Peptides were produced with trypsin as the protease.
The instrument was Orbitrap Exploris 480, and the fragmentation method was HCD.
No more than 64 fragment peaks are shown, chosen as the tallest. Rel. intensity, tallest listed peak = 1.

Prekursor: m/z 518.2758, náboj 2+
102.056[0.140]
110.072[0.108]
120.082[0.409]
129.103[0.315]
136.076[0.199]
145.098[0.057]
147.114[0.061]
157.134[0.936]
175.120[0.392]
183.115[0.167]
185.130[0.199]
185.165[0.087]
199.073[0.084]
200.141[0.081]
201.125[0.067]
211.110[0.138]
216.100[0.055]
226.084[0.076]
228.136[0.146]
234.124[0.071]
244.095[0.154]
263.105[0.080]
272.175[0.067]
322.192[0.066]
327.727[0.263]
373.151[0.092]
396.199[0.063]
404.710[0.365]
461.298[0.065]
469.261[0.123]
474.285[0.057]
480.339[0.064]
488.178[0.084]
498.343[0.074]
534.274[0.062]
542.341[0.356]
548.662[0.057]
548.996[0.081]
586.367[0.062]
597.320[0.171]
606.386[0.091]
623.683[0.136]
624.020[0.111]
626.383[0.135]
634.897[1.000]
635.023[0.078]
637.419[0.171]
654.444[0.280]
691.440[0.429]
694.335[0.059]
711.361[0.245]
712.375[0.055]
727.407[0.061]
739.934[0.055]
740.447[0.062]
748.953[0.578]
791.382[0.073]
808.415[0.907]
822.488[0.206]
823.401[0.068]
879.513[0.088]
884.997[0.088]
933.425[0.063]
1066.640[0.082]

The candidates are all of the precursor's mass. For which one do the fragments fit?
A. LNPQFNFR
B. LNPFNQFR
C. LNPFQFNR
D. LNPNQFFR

The peptide is LNPNQFFR (D). Matches (b and y ions) = 6 for A, 6 for B, 5 for C and 8 for D.

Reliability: 0.99
Marked peaks: 120.082 (immonium F), 175.120 (y1), 200.141 (a2), 211.110 (b2-NH3), 228.136 (b2), 322.192 (y2), 396.199 (y6-NH3++), 404.710 (y6++), 469.261 (y3), 597.320 (y4), 694.335 (y5-NH3), 711.361 (y5), 791.382 (y6-NH3), 808.415 (y6)